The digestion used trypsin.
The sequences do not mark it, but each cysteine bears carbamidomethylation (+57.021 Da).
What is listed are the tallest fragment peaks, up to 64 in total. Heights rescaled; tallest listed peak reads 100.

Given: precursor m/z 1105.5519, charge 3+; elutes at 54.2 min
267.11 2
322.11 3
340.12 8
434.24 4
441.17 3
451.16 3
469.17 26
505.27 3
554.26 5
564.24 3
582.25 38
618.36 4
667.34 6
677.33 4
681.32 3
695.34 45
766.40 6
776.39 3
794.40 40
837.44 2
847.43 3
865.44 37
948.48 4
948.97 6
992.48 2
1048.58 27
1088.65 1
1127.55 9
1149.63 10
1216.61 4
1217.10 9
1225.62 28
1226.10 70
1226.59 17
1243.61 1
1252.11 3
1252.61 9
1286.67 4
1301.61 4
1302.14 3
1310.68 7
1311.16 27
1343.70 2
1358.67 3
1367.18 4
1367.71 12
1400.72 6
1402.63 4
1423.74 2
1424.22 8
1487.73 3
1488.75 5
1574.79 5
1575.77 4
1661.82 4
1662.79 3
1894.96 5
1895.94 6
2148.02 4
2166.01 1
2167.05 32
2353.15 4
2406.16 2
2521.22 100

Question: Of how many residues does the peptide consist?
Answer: The peptide has 33 residues.

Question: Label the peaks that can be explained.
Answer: internal HE (267.11) | b3-H2O (322.11) | b3 (340.12) | y4 (434.24) | a4 (441.17) | b4-H2O (451.16) | b4 (469.17) | y5 (505.27) | a5 (554.26) | b5-H2O (564.24) | b5 (582.25) | y6 (618.36) | a6 (667.34) | b6-H2O (677.33) | b6 (695.34) | b7-H2O (776.39) | b7 (794.40) | b8-H2O (847.43) | b8 (865.44) | y19^2+ (948.48) | b19-H2O^2+ (948.97) | y10 (1048.58) | y23^2+ (1127.55) | y11 (1149.63) | y25-H2O^2+ (1216.61) | y25-NH3^2+ (1217.10) | y25^2+ (1225.62) | y26-H2O^2+ (1252.11) | y26-NH3^2+ (1252.61) | y12 (1286.67) | y27-NH3^2+ (1302.14) | y13 (1343.70) | y28-NH3^2+ (1358.67) | y28^2+ (1367.18) | y14 (1400.72) | y29^2+ (1423.74) | y16 (1574.79) | y17 (1661.82) | y19 (1895.94) | b22-H2O (2148.02) | b22 (2166.01) | y22 (2167.05) | y24 (2353.15) | y26 (2521.22)

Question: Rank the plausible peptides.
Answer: SDHELLVAPVSPSSPHSSSGGHTPFSVLAGTTR (0.99)

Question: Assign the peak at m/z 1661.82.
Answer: Ion: y17. m/z: 1661.82. Corresponds to the last 17 residues (SSSGGHTPFSVLAGTTR), charge 1+.